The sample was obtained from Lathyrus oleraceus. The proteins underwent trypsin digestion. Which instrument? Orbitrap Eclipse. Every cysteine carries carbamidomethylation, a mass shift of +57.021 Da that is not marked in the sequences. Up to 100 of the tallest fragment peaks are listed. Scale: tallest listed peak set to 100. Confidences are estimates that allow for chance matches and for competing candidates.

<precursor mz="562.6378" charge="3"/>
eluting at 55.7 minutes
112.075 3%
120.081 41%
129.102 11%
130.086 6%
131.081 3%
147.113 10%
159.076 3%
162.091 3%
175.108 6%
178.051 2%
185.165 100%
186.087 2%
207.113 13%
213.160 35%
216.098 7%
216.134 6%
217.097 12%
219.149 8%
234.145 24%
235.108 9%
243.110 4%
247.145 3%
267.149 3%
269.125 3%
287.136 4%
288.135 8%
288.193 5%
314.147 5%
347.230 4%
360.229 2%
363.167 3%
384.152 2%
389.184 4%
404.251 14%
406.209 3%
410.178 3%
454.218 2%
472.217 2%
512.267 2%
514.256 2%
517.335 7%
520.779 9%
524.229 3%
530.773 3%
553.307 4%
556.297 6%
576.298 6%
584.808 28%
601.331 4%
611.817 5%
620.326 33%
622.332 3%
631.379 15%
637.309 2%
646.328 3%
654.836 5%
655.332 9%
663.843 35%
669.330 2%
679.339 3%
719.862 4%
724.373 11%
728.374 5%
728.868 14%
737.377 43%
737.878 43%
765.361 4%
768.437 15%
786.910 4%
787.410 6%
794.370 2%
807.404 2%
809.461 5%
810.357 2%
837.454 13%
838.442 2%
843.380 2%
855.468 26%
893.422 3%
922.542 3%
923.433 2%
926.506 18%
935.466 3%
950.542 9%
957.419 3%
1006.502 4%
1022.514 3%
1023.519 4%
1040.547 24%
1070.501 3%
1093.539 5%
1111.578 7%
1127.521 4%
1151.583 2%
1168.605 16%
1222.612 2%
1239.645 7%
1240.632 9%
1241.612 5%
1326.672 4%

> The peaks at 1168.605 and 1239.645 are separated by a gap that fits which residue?
That is a gap of 71.040, so it matches alanine (A) (residue mass 71.037).

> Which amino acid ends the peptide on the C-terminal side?
It is lysine (K).

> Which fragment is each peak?
120.081 [imm. F], 129.102 [y1-H2O], 130.086 [y1-NH3], 131.081 [internal SA-CO], 147.113 [y1], 159.076 [internal SA], 185.165 [a2], 186.087 [internal AN], 207.113 [internal FS-CO], 213.160 [b2], 216.098 [internal SAG], 216.134 [y2-H2O], 217.097 [internal FS-H2O], 219.149 [internal VF-CO], 234.145 [y2], 235.108 [internal FS], 243.110 [internal GAN], 247.145 [internal VF], 287.136 [internal SAGA], 314.147 [internal AGAN], 347.230 [y3], 360.229 [b3], 363.167 [internal FSAG], 404.251 [y4], 410.178 [internal NASH], 512.267 [y10-NH3++], 517.335 [y5], 520.779 [y10++], 556.297 [y11++], 576.298 [y12-NH3++], 584.808 [y12++], 611.817 [y13-NH3++], 620.326 [y13++], 631.379 [y6], 654.836 [y14-H2O++], 655.332 [y14-NH3++], 663.843 [y14++], 728.374 [y15-H2O++], 728.868 [y15-NH3++], 737.377 [y15++], 737.878 [y15++ iso1], 768.437 [y7], 786.910 [y16++], 787.410 [y16++ iso1], 837.454 [y8-H2O], 838.442 [y8-NH3], 855.468 [y8], 926.506 [y9], 1023.519 [y10-NH3], 1040.547 [y10], 1111.578 [y11], 1151.583 [y12-NH3], 1168.605 [y12], 1222.612 [y13-NH3], 1239.645 [y13], 1326.672 [y14]

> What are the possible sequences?
  IVFSAGANASHNLGLSK 99%

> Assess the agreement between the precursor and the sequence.
Calculation gives m/z 562.6372, hence an error of +1.1 ppm.

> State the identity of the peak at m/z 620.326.
The ion y13++ gives the peak at m/z 620.326; it corresponds to the last 13 residues (AGANASHNLGLSK), charge 2+.

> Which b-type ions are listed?
b2 and b3.